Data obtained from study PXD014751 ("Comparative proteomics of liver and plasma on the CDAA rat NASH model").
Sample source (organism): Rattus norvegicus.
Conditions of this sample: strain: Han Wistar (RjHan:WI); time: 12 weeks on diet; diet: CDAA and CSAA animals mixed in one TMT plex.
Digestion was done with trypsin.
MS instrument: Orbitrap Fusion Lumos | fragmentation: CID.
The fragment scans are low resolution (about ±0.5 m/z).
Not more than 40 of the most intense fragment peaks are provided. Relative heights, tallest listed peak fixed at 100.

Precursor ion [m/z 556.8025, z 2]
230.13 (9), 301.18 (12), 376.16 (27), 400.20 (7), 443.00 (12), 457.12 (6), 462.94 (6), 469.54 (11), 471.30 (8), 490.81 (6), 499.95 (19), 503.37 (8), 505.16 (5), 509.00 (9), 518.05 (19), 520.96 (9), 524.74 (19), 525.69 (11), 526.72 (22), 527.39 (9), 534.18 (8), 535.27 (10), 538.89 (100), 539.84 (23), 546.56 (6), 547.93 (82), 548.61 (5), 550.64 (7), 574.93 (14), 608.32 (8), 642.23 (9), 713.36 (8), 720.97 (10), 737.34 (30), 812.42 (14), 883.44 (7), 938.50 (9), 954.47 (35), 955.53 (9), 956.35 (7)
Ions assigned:
precursor-H2O²⁺	547.93
b5	737.34
y3	376.16
y7	812.42
b1	301.18
b7	938.50
y5	642.23
b3	471.30
b4	608.32
y6	713.36
b2	400.20
y4	505.16
Suggested sequence: (+229.16)-AVAHESNR (very high, 99%)
Mods: a TMT 6/10/11-plex tag on the N-terminus | Chemical formula: C43[13C]4H78N15[15N]O15 | Explained intensity: 34% | Bond coverage: 6 of 7 | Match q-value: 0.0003 | Observed mass: 1111.590 Da | Specificity: one end was not made by the enzyme | Stretches of unproven order: S6-N7